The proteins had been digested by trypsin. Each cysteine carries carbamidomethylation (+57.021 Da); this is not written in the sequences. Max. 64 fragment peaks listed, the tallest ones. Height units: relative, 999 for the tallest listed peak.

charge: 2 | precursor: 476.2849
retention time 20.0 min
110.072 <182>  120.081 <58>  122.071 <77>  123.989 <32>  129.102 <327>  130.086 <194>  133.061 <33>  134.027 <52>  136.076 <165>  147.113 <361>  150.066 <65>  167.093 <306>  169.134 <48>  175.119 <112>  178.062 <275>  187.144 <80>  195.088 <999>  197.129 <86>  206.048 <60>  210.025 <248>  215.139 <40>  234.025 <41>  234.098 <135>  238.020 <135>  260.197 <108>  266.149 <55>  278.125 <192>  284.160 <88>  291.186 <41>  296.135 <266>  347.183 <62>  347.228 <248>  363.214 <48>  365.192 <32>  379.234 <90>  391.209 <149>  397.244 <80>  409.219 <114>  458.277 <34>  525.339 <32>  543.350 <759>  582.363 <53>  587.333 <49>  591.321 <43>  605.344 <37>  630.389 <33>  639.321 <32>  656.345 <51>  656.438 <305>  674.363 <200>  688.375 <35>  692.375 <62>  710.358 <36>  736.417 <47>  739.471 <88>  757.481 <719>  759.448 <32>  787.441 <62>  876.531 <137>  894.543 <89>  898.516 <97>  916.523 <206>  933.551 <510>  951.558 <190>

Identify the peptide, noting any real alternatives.
GHTLPVSLK, very strong

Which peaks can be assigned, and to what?
110.072 = H immonium, 129.102 = y1-H2O+, 130.086 = y1-NH3+, 147.113 = y1+, 167.093 = a2+, 169.134 = PV-CO internal, 195.088 = b2+, 197.129 = PV internal, 215.139 = y4-NH3++, 260.197 = y2+, 266.149 = PVS-H2O internal, 278.125 = b3-H2O+, 284.160 = PVS internal, 296.135 = b3+, 347.228 = y3+, 391.209 = b4-H2O+, 397.244 = LPVS internal, 409.219 = b4+, 525.339 = y5-H2O+, 543.350 = y5+, 587.333 = b6-H2O+, 605.344 = b6+, 656.438 = y6+, 674.363 = b7-H2O+, 692.375 = b7+, 739.471 = y7-H2O+, 757.481 = y7+, 787.441 = b8-H2O+, 876.531 = y8-H2O+, 894.543 = y8+, 951.558 = precursor+

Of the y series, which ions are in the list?
y1, y2, y3, y5, y6, y7 and y8.